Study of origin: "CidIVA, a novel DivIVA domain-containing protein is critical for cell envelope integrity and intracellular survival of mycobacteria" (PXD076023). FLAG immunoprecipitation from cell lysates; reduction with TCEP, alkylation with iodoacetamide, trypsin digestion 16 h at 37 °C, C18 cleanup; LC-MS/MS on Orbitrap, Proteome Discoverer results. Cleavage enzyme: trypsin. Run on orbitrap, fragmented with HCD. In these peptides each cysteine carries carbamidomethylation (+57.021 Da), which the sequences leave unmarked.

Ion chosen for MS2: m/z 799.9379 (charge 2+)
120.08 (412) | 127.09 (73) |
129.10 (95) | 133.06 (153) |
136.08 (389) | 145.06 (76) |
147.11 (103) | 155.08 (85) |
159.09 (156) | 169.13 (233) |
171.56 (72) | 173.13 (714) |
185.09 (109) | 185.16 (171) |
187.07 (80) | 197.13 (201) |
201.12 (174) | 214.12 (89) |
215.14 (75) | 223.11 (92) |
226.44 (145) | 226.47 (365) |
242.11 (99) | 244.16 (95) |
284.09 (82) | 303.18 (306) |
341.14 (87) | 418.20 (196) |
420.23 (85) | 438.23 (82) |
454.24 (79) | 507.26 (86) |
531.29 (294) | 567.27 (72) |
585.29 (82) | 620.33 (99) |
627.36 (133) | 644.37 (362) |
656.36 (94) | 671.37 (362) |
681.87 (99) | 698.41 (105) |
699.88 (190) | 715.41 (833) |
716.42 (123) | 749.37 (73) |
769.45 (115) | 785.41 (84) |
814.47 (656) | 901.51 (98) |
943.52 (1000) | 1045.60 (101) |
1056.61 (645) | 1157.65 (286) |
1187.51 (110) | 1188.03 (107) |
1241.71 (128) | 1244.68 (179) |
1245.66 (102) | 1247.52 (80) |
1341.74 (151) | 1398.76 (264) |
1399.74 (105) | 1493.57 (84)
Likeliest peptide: SLGPSTLEVAILDAGR
Conf.: almost certain
Could also be: none close
Modified residues: none | Elemental formula: C69H119N19O24 | Theoretical neutral mass: 1597.8675 Da | Precursor error: -3.9 ppm | Share of listed intensity explained: 60% | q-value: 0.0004 | Precursor neutral mass: 1597.861 Da
Peak identities: 127.09 is internal-GP-28; 155.08 is internal-GP; 173.13 is a2; 185.09 is internal-PS; 187.07 is internal-DA; 197.13 is internal-TL-18; 201.12 is b2; 215.14 is internal-TL; 242.11 is internal-GPS; 303.18 is y3; 418.20 is y4; 531.29 is y5; 644.37 is y6; 656.36 is b7; 671.37 is y13(2+); 699.88 is y14(2+); 715.41 is y7; 785.41 is b8; 814.47 is y8; 943.52 is y9; 1056.61 is y10; 1157.65 is y11; 1244.68 is y12; 1341.74 is y13; 1398.76 is y14